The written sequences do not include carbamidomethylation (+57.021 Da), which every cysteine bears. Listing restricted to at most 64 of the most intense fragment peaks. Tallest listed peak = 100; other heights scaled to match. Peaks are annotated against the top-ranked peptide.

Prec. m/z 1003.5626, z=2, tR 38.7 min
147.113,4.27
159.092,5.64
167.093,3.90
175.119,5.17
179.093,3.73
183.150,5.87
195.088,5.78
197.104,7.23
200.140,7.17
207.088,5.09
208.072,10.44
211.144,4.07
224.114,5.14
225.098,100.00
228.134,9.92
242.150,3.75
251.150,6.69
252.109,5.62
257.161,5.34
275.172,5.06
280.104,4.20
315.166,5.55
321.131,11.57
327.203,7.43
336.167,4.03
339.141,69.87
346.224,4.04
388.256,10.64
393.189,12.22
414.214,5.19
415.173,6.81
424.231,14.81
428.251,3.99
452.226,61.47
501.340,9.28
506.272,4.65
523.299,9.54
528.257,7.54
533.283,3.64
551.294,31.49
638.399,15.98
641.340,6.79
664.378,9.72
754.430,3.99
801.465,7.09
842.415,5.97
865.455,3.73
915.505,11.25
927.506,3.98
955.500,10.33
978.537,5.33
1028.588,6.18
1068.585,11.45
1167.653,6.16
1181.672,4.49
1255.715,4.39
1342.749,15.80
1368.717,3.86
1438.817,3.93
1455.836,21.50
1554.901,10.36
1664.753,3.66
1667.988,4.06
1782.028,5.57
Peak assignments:
- 147.113: y1+ +K
- 275.172: y2+ +Q
- 388.256: y3+ +L
- 501.340: y4+ +L
- 638.399: y5+ +H
- 801.465: y6+ +Y
- 915.505: y7+ +N
- 1028.588: y8+ +I
- 1255.715: y10+ +NL
- 1342.749: y11+ +S
- 1455.836: y12+ +L
- 1554.901: y13+ +V
- 1667.988: y14+ +L
- 1782.028: y15+ +N
- 225.098: b2+ +SH
- 339.141: b3+ +N
- 452.226: b4+ +L
- 551.294: b5+ +V
- 664.378: b6+ +L
- 865.455: b8+ +SN
- 978.537: b9+ +L
- 1368.717: b12+ +INY
- 257.161: y2-H2O+
- 1438.817: y12-NH3+
- 207.088: b2-H2O+
- 321.131: b3-H2O+
- 533.283: b5-H2O+
- 197.104: a2+
- 424.231: a4+
- 523.299: a5+
- 200.140: int NL-CO
- 224.114: int HN-CO
- 228.134: int NL
- 242.150: int LQ
- 251.150: int HL
- 252.109: int HN
- 315.166: int LSN
- 327.203: int NLV
- 414.214: int YHL
- 415.173: int NYH
- 428.251: int LSNL
- 528.257: int INYH
Plausible peptides:
1. SHNLVLSNLINYHLLQK, probability 0.99
Monoisotopic mass: 2005.1109 Da; Mass error: -0.1 ppm; Matched intensity: 81%; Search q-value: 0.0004; Protein match: Mediator of RNA polymerase II transcription subunit 14 (PF3D7_0709300, Q8IBZ6); Residues: 234-250; Residues the ladder does not order: S1-H2

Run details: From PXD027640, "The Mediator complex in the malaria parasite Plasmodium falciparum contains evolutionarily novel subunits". The sample originates from Plasmodium falciparum 3D7. The proteins were cleaved with trypsin. Data were collected on Q Exactive.